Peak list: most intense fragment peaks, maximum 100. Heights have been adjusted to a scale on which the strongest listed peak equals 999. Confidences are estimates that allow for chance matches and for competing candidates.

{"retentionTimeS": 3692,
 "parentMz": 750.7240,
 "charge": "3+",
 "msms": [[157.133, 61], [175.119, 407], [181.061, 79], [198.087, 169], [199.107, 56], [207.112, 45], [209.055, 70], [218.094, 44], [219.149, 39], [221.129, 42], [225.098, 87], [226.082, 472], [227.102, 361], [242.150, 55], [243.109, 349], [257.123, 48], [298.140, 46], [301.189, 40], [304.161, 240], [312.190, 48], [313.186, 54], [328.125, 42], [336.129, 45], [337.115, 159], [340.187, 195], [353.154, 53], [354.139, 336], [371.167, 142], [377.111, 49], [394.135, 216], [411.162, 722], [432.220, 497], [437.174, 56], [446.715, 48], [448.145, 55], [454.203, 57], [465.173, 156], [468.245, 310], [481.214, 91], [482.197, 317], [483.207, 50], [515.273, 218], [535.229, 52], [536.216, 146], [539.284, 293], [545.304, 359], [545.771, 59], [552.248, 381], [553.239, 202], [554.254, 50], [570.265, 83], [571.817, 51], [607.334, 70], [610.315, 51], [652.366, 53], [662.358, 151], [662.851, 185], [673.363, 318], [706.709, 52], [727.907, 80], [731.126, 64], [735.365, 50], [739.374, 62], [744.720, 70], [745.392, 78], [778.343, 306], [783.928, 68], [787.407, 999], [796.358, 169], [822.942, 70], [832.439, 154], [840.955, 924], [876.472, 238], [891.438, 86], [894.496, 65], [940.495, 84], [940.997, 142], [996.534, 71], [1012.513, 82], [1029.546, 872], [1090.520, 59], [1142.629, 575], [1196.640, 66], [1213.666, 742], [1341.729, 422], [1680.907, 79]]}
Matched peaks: y1 175.119; y2 304.161; y3 432.220; y4 545.304; y5 673.363; y6 787.407; y7 1029.546; y7++ 515.273; y8 1142.629; y8++ 571.817; y9 1213.666; y9++ 607.334; y10 1341.729; y11++ 727.907; y13 1680.907; y13++ 840.955; y14++ 876.472; y16++ 940.495; b2 243.109; b3 371.167; b6 570.265; b8 796.358; y7-NH3 1012.513; y9-NH3 1196.640; y10-H2O++ 662.358; y10-NH3++ 662.851; y13-NH3++ 832.439; b2-H2O 225.098; b2-NH3 226.082; b3-H2O 353.154; b3-NH3 354.139; b4-NH3 411.162; b5-H2O 481.214; b5-NH3 482.197; b6-H2O 552.248; b6-NH3 553.239; b8-H2O 778.343; b9-H2O 891.438; b11-H2O 1090.520; parent-H2O+++ 744.720; internal PE-CO 199.107; internal PE 227.102; internal IQ 242.150; internal QGA 257.123; internal APE 298.140; internal IQA 313.186; internal PEI 340.187; internal PEIQ 468.245; internal PEIQA 539.284; internal PEIQAL 652.366; y16++ M+1 940.997
Matches:
  QNQGAAPEIQALK(+114.04)NQLQER	0.99
Modified residues: a diglycine remnant of ubiquitin on K13
Chemical formula: C93H156N32O33
Monoisotopic mass: 2249.1513 Da
Protein's organism: Mus musculus
Precursor neutral mass: 2249.150 Da
Residues the ladder does not order: Q1-N2, G4-A5, P7-E8

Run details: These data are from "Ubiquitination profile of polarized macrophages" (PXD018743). Origin (species): Mus musculus. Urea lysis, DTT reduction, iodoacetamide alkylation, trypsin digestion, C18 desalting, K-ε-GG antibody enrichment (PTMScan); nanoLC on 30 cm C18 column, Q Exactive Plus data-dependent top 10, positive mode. Experimental condition: material: macrophages; treatment: lipopolysaccharide; extract: K-ε-GG ubiquitin remnant peptide enrichment. Enzyme: trypsin. Fragmentation mode: HCD.